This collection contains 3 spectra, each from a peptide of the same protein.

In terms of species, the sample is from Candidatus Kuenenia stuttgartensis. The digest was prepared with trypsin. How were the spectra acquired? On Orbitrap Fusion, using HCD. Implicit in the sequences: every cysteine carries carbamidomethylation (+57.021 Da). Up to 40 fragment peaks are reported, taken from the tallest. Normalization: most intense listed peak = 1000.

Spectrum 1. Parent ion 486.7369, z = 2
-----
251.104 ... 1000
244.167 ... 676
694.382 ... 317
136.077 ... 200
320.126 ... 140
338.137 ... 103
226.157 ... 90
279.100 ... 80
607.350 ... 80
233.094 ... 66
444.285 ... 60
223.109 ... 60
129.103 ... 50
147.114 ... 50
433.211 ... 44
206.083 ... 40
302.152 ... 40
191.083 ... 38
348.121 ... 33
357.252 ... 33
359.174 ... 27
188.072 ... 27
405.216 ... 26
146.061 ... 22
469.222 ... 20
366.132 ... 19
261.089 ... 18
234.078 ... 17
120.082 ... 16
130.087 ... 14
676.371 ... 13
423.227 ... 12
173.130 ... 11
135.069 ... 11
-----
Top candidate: DYSYSIPK
Chance of being right: 99%
Next best: none found
Fragment assignments:
147.114 → y1
244.167 → y2
357.252 → y3
444.285 → y4
607.350 → y5
694.382 → y6
279.100 → b2
366.132 → b3
129.103 → y1-H2O
130.087 → y1-NH3
226.157 → y2-H2O
676.371 → y6-H2O
261.089 → b2-H2O
348.121 → b3-H2O
251.104 → a2
338.137 → a3
136.077 → immonium Y

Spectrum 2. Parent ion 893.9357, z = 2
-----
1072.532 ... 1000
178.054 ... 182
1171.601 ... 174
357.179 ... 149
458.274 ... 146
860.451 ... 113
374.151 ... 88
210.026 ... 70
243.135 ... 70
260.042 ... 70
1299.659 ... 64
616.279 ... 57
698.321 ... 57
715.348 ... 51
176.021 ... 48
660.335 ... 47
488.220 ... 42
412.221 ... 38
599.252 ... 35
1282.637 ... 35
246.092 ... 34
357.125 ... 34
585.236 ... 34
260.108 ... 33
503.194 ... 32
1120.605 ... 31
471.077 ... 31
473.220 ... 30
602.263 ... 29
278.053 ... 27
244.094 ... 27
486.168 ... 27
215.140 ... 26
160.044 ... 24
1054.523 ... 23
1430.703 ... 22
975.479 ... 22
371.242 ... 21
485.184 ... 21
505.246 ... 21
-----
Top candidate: IENMQVPDSISDSPVR
Chance of being right: 99%
Next best: none found
Fragment assignments:
371.242 → y3
458.274 → y4
660.335 → y6
860.451 → y8
975.479 → y9
1072.532 → y10
1171.601 → y11
1299.659 → y12
1430.703 → y13
243.135 → b2
357.179 → b3
488.220 → b4
616.279 → b5
715.348 → b6
1054.523 → y10-H2O
1282.637 → y12-NH3
599.252 → b5-NH3
698.321 → b6-NH3
215.140 → a2
244.094 → int. EN
246.092 → int. NM
260.108 → int. MQ
374.151 → int. NMQ
473.220 → int. NMQV
503.194 → int. ENMQ

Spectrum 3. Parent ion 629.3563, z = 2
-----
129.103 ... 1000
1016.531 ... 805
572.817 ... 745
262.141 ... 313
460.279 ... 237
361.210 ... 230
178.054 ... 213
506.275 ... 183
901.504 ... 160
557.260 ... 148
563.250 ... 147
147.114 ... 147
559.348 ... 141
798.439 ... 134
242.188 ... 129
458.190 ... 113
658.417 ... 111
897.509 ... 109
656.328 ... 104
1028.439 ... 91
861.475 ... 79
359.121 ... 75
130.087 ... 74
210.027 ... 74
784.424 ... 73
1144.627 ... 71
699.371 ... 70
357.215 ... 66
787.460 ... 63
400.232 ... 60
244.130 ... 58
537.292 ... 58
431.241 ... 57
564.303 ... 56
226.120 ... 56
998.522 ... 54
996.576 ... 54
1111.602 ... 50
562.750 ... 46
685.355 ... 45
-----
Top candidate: IKDNEVVVVDK
Chance of being right: 99%
Next best: none found
Fragment assignments:
147.114 → y1
262.141 → y2
361.210 → y3
460.279 → y4
559.348 → y5
658.417 → y6
787.460 → y7
901.504 → y8
1016.531 → y9
1144.627 → y10
572.817 → y10^2
242.188 → b2
357.215 → b3
699.371 → b6
798.439 → b7
897.509 → b8
996.576 → b9
1111.602 → b10
129.103 → y1-H2O
130.087 → y1-NH3
244.130 → y2-H2O
998.522 → y9-H2O
564.303 → y10-NH3^2
359.121 → int. DNE
458.190 → int. DNEV

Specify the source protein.
Large ribosomal subunit protein uL4 (rplD, Q1Q137, Kuenenia stuttgartiensis).

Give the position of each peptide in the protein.
IENMQVPDSISDSPVR (13-28), DYSYSIPK (95-102), IKDNEVVVVDK (117-127).

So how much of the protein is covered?
The coverage comes to 35 of 203 residues, or 17%.